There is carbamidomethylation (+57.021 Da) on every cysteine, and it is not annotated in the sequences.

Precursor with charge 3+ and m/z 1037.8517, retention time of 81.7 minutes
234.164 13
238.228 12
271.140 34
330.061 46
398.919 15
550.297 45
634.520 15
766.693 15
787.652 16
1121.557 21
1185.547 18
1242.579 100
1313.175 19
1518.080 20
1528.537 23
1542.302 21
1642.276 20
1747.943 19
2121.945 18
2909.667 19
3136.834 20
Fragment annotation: 550.297 y4 | 1185.547 y10 | 1242.579 y11 +G | 271.140 b3 +AQA
Potential peptides: {"AQALGVSISDINTTLGAAWGGSYVNDFIDR": 0.60}
Measured neutral mass: 3110.533 Da

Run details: Enzyme: trypsin.